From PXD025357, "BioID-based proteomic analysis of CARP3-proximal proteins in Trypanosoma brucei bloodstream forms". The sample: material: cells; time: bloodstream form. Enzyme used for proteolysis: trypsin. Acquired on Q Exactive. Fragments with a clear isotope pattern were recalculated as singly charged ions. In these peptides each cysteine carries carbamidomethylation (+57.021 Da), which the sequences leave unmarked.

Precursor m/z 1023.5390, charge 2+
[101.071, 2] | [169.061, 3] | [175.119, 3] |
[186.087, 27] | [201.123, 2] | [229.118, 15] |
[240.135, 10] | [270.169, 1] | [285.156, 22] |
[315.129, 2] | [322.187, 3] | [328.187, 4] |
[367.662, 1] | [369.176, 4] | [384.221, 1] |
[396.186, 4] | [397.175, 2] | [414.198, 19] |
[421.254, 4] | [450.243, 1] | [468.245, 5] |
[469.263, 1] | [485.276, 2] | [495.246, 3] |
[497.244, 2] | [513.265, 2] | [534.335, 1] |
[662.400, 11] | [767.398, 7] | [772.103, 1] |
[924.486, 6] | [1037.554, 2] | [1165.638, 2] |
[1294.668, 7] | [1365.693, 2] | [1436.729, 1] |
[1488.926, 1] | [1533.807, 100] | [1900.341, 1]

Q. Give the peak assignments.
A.
- y1 +R, 175.119
- y2 +F, 322.187
- y3 +V, 421.254
- y4 +I, 534.335
- y5 +Q, 662.400
- y7 +FD, 924.486
- y9 +QL, 1165.638
- y10 +E, 1294.668
- y11 +A, 1365.693
- y12 +A, 1436.729
- y13 +P, 1533.807
- y13 2+, 767.398
- b2 +GQ, 186.087
- b3 +V, 285.156
- b4 +E, 414.198
- b5 +V, 513.265
- b2-NH3, 169.061
- b4-H2O, 396.186
- b4-NH3, 397.175
- b5-H2O, 495.246
- int VE-CO, 201.123
- int VE, 229.118
- int PAA, 240.135
- int VEV, 328.187
- int PAAE, 369.176
- immonium Q, 101.071

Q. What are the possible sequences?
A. GQVEVPAAEQLFDQIVFR (very high, 99%)